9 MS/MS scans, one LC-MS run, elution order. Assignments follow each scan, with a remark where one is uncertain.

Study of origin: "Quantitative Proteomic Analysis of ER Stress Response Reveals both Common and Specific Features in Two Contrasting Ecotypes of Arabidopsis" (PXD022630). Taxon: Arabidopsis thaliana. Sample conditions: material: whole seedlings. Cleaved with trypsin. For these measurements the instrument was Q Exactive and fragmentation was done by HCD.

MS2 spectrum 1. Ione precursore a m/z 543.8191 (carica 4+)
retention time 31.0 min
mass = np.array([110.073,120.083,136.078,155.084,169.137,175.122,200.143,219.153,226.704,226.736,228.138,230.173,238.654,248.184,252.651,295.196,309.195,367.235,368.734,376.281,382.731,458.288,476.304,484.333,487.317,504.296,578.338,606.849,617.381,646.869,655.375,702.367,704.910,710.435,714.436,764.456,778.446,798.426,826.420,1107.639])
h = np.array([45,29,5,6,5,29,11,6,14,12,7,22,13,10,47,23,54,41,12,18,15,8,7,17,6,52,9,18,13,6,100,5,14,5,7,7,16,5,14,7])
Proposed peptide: [TMT6plex]-HHLFVPGPVNIPEPVIR, carrying a sodium ion in place of a proton (+21.982 Da) at an undetermined site
Estimated confidence: 90%
Fragment ions: 110.073 imm H; 120.083 imm F; 155.084 internal PG; 175.122 y1; 200.143 internal NI-CO; 228.138 internal NI; 230.173 whole tag; 252.651 b2++; 309.195 b3++; 367.235 b1; 382.731 b4++; 476.304 a2; 484.333 y4; 504.296 b2; 578.338 y10++; 606.849 y11++; 617.381 b3; 646.869 y12-NH3++; 655.375 y12++; 704.910 y13++; 764.456 b4; 778.446 y14++

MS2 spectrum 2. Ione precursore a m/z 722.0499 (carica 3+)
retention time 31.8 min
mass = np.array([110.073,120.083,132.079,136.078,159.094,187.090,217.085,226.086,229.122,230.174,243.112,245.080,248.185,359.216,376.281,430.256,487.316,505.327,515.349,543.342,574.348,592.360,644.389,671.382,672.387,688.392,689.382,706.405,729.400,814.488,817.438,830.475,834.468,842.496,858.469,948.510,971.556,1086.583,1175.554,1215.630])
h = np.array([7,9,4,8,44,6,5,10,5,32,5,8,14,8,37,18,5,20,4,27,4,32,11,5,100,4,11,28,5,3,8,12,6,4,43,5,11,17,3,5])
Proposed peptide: [TMT6plex]-EALEWLDENQNSEK[TMT6plex] at M+1
Estimated confidence: 99%
Molecular formula: C88[13C]8H149N21[15N]2O33 | Matched intensity: 87%
Fragment ions: 159.094 imm W; 217.085 internal SE; 229.122 internal LD; 230.174 whole tag; 243.112 internal NQ; 245.080 internal DE; 359.216 b1; 376.281 y1; 430.256 b2; 487.316 y2-H2O; 505.327 y2; 515.349 a3; 543.342 b3; 574.348 y3-H2O; 592.360 y3; 644.389 a4; 672.387 b4; 688.392 y4-H2O; 689.382 y4-NH3; 706.405 y4; 817.438 y5-NH3; 830.475 a5; 834.468 y5; 858.469 b5; 948.510 y6; 971.556 b6; 1086.583 b7; 1175.554 y8-NH3; 1215.630 b8

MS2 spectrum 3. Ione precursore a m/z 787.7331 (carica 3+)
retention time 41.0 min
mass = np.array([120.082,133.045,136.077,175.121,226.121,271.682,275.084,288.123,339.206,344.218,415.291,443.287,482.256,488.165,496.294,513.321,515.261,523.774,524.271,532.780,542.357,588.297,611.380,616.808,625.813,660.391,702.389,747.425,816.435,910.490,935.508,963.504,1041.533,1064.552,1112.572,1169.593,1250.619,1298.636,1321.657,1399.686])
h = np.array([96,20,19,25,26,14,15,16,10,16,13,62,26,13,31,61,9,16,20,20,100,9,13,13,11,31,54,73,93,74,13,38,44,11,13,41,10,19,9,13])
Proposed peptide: no confident match

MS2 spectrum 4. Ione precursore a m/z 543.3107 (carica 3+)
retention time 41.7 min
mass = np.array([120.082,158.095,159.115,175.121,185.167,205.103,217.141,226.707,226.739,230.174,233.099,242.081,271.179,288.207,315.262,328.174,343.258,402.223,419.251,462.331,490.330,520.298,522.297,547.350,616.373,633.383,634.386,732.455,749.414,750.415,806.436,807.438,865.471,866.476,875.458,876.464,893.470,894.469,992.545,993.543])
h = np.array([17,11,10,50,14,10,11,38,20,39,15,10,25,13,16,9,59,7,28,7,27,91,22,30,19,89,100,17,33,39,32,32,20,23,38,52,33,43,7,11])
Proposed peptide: [TMT6plex]-IFGSDGSVITMLR at M+3
Estimated confidence: 99%
Molecular formula: C69[13C]4H122N17[15N]O21S | Matched intensity: 88%
Fragment ions: 120.082 imm F; 158.095 y1-NH3; 175.121 y1; 205.103 internal FG; 230.174 whole tag; 233.099 internal TM; 271.179 y2-NH3; 288.207 y2; 315.262 a1; 343.258 b1; 402.223 y3-NH3; 419.251 y3; 462.331 a2; 490.330 b2; 520.298 y4; 547.350 b3; 616.373 b4-H2O; 633.383 y5; 634.386 b4; 732.455 y6; 749.414 b5; 750.415 b5 M+1; 806.436 b6; 807.438 b6 M+1; 865.471 a7; 866.476 a7 M+1; 875.458 b7-H2O; 876.464 b7-H2O M+1; 893.470 b7; 894.469 b7 M+1; 992.545 b8; 993.543 b8 M+1

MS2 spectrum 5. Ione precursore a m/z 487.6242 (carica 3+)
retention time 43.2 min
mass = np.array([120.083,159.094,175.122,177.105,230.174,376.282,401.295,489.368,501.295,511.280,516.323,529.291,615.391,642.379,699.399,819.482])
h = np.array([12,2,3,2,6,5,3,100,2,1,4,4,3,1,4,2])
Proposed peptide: [TMT6plex]-EST[Dehydrated]LGFVDLLR
Estimated confidence: 45%
Also possible: [TMT6plex]-ES[Dehydrated]TLGFVDLLR (confidence 25%); [TMT6plex]-E[Dehydrated]STLGFVDLLR (confidence 20%)
Source protein: Ribulose bisphosphate carboxylase large chain (rbcL, O03042)
Fragment ions under the best match: 120.083 imm F; 175.122 y1; 230.174 whole tag; 401.295 y3; 501.295 a3; 511.280 b3-H2O; 516.323 y4; 529.291 b3; 615.391 y5; 642.379 b4; 699.399 b5; 819.482 y7

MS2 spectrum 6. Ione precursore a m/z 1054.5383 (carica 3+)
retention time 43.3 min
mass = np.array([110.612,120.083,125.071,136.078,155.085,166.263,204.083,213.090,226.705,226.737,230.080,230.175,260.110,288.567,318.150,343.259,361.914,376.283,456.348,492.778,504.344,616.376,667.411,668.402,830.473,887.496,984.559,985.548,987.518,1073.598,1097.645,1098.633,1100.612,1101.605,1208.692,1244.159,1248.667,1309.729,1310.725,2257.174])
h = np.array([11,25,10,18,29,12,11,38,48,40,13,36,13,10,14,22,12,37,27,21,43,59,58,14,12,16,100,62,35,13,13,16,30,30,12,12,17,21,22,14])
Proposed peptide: [TMT6plex]-IIC[Carbamidomethyl]PGC[Carbamidomethyl]GIFMQDNDPDLPGYYQK[TMT6plex] at M+2
Estimated confidence: 95%
Molecular formula: C135[13C]8H217N31[15N]2O41S3 | Matched intensity: 77%
Fragment ions: 120.083 imm F; 136.078 imm Y; 155.085 internal PG; 213.090 internal DP; 230.080 internal DN; 230.175 whole tag; 260.110 internal MQ; 318.150 internal PGY; 343.259 b1; 376.283 y1; 456.348 b2; 492.778 y6++; 504.344 y2; 616.376 b3; 667.411 y3; 830.473 y4; 887.496 y5; 984.559 y6; 985.548 y6 M+1; 987.518 b7; 1097.645 y7; 1098.633 y7 M+1; 1100.612 b8; 1101.605 b8 M+1; 1309.729 y9; 1310.725 y9 M+1

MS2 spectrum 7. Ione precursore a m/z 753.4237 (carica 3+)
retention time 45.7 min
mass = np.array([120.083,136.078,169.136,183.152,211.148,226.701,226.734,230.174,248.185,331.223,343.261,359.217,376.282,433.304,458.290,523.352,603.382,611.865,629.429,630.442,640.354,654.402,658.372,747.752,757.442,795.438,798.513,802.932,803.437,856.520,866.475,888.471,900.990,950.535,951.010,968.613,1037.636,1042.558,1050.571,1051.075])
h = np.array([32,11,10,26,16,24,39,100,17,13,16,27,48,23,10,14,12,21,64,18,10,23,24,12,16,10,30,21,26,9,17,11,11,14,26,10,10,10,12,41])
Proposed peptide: no reliable match

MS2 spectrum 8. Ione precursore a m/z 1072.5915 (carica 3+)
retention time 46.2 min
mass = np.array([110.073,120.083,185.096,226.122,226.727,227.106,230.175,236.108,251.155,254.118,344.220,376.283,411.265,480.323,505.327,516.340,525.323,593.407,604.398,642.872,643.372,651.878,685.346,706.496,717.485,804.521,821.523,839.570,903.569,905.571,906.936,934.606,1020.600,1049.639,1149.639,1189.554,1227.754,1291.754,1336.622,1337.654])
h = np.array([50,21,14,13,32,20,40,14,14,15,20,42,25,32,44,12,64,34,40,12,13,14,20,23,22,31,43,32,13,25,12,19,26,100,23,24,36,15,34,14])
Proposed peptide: [TMT6plex]-LHIIDLDPSSVTTGGW[Dioxidation]LEDTSLVEK[TMT6plex]
Estimated confidence: 75%
Also possible: another sequence or form (confidence 25%)
Fragment ions: 110.073 imm H; 185.096 internal PS; 230.175 whole tag; 251.155 internal HI; 376.283 y1; 411.265 b5++; 480.323 b2; 505.327 y2; 525.323 b7++; 593.407 b3; 604.398 y3; 651.878 b10-H2O++; 706.496 b4; 717.485 y4; 804.521 y5; 821.523 b5; 905.571 y6; 934.606 b6; 1020.600 y7; 1049.639 b7; 1149.639 y8

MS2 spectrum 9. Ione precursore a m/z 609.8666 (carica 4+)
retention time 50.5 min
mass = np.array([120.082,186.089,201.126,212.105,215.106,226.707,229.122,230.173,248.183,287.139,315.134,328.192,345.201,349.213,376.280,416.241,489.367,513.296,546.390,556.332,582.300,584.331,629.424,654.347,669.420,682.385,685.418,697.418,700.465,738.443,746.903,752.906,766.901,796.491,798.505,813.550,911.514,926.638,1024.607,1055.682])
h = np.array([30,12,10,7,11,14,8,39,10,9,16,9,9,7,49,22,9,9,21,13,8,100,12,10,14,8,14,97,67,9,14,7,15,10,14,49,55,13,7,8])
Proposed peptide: [TMT6plex]-DAPALVDLATGQEILAT[Dehydrated]GIK[TMT6plex]
Estimated confidence: 90%
Molecular formula: C104[13C]8H188N24[15N]2O33 | Error: +13.6 ppm | Matched intensity: 81%
Fragment ions: 186.089 internal GQ; 201.126 internal DL-CO; 212.105 internal AT[Dehydrated]G; 215.106 internal VD; 229.122 internal DL; 230.173 whole tag; 287.139 internal TGQ; 315.134 internal GQE; 328.192 internal LVD; 345.201 b1; 376.280 y1; 416.241 b2; 489.367 y2; 513.296 b3; 546.390 y3; 556.332 a4; 584.331 b4; 629.424 y4; 669.420 a5; 697.418 b5; 700.465 y5; 796.491 b6; 813.550 y6; 911.514 b7; 926.638 y7; 1024.607 b8; 1055.682 y8